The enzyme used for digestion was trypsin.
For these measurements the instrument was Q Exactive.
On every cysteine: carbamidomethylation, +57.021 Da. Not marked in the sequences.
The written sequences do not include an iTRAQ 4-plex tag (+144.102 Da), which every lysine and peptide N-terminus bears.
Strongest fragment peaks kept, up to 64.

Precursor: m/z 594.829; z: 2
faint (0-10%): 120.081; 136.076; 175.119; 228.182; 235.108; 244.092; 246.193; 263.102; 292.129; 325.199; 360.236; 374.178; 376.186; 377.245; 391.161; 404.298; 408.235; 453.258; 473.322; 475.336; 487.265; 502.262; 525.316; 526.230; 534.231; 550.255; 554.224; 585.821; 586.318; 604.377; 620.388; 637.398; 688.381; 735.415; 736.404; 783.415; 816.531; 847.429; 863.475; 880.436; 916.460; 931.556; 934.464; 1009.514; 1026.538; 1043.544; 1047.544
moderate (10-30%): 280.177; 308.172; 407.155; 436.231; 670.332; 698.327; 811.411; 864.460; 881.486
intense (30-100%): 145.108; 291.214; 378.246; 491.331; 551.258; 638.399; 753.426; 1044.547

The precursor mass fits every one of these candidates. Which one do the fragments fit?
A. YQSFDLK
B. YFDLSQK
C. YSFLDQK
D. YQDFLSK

(D)

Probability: 99%
Annotation:
* 120.08 = immonium F
* 136.08 = immonium Y
* 145.11 = tag ion
* 235.11 = DF-CO internal
* 244.09 = QD internal
* 263.10 = DF internal
* 280.18 = a1
* 291.21 = y1
* 308.17 = b1
* 360.24 = y2-H2O
* 376.19 = DFL internal
* 378.25 = y2
* 391.16 = QDF internal
* 408.24 = a2
* 436.23 = b2
* 473.32 = y3-H2O
* 491.33 = y3
* 534.23 = b3-NH3
* 551.26 = b3
* 585.82 = p-H2O++
* 586.32 = p-NH3++
* 620.39 = y4-H2O
* 638.40 = y4
* 670.33 = a4
* 698.33 = b4
* 735.42 = y5-H2O
* 736.40 = y5-NH3
* 753.43 = y5
* 783.42 = a5
* 811.41 = b5
* 863.48 = y6-H2O
* 864.46 = y6-NH3
* 880.44 = b6-H2O
* 881.49 = y6